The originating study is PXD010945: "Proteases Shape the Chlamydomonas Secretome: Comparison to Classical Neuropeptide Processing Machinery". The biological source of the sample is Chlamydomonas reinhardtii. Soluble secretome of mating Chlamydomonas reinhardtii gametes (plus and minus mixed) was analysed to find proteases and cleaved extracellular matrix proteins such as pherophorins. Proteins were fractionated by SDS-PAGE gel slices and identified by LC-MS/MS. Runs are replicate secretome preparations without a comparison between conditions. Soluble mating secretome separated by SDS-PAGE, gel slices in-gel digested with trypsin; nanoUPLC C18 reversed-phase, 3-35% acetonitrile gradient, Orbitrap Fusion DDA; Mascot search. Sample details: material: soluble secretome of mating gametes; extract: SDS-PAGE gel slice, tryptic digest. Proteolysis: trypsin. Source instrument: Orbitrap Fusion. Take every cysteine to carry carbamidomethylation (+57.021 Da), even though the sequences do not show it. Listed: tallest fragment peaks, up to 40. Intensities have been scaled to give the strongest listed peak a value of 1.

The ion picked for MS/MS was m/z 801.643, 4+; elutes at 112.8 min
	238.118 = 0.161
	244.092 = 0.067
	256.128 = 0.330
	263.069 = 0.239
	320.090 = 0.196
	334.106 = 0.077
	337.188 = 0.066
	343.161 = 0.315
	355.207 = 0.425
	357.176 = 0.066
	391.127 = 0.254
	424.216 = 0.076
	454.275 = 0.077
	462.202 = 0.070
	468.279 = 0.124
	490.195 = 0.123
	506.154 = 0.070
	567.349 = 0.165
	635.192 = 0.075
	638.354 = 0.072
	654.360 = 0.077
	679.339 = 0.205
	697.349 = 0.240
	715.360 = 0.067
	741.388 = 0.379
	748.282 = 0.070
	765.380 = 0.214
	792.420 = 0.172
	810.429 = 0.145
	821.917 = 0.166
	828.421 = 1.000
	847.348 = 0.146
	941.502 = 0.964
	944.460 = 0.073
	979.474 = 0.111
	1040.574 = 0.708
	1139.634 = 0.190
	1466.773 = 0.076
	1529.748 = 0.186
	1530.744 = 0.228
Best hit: ATTSPASVLVGDM[Oxidation]ADEIGADM[Oxidation]VVLSSEAVHAK
Certainty: 90%
Chemical formula: C134H223N35O51S2
Intensity explained: 83%
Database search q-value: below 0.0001
Protein match: UspA domain-containing protein (CHLRE_15g638400v5, A0A2K3CWT8)
Location: 123-154
Protein's organism: Chlamydomonas reinhardtii
Residues whose order the peaks leave open: A1-V8, L9-M13, A14-E16, G18-M21, E27-A28, H30-K32
Labelled peaks: 244.092 = internal GAD, 256.128 = b3-H2O, 263.069 = internal DM[Oxidation], 320.090 = internal GDM[Oxidation], 334.106 = internal DM[Oxidation]A, 343.161 = b4-H2O, 355.207 = y3, 357.176 = internal TSPA, 391.127 = internal GDM[Oxidation]A, 454.275 = y4, 468.279 = internal PASVL, 567.349 = internal PASVLV, 654.360 = y6, 697.349 = b8-H2O, 715.360 = b8, 741.388 = y7, 765.380 = y15++, 810.429 = b9-H2O, 821.917 = y16++, 828.421 = y8, 941.502 = y9, 979.474 = y19++, 1040.574 = y10, 1139.634 = y11, 1529.748 = y15, 1530.744 = y15 iso1